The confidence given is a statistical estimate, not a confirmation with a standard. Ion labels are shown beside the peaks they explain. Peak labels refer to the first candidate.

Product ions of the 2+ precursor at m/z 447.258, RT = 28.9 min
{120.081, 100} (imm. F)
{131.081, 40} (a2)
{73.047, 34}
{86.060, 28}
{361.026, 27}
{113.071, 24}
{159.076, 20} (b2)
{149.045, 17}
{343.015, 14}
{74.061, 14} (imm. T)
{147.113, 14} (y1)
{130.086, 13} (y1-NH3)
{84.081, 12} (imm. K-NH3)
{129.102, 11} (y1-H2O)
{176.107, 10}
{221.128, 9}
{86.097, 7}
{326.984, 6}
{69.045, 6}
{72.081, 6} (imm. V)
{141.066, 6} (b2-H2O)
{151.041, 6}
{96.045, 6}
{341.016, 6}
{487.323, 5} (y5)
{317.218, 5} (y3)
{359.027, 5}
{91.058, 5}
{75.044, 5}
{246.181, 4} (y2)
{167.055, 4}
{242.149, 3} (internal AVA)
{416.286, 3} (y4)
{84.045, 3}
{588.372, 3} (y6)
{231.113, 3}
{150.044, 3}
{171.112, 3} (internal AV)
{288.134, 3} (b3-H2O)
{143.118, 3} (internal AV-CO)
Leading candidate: GTFTAVAVK
Estimated confidence: confident, 99%
Modified residues: none
Calculated monoisotopic mass: 892.5018 Da
Organism: Priestia megaterium
Precursor neutral mass: 892.501 Da

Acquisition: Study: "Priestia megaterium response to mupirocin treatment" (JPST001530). Derived from Priestia megaterium NBRC 15308 = ATCC 14581. The sample: strain: NBRC 15308 (ATCC 14581). The digestion used trypsin. Instrument | Q Exactive.